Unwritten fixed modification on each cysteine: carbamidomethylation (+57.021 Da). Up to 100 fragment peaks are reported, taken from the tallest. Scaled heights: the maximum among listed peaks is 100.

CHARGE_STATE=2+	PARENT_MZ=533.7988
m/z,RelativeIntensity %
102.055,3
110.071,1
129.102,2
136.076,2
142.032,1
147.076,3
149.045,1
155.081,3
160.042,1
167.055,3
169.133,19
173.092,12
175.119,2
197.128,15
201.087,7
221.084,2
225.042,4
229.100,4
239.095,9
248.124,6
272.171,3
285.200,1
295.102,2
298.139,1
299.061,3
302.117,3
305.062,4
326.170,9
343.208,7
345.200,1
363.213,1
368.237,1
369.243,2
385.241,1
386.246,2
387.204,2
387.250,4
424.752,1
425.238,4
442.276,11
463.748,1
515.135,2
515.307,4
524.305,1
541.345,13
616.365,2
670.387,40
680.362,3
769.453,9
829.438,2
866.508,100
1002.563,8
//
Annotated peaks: 102.055 is E immonium | 169.133 is internal PV-CO | 173.092 is a2 | 175.119 is y1 | 197.128 is internal PV | 201.087 is b2 | 272.171 is y2 | 298.139 is b3 | 326.170 is internal EPV | 343.208 is y3 | 424.752 is y8-H2O^2 | 425.238 is internal PVEV | 442.276 is y4 | 524.305 is internal PVEVV | 541.345 is y5 | 670.387 is y6 | 769.453 is y7 | 866.508 is y8
Best candidate: AEPVEVVAPR
Confidence in the match: secure
PTMs: none | Calculated mass: 1065.5819 Da | Share of listed intensity explained: 73% | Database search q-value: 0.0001 | Protein match: Poly [ADP-ribose] polymerase 1 (PARP1, P09874) | Position in protein: 487-496 | Organism: Homo sapiens

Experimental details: Species of origin: Homo sapiens. The sample: strain: HCT116; material: cells; treatment: DSP crosslinking; extract: immunoprecipitation, on-bead tryptic digest. Digestion enzyme: trypsin. Source instrument: Q Exactive Plus. Where isotope peaks gave a fragment's charge, it was converted to its singly charged m/z.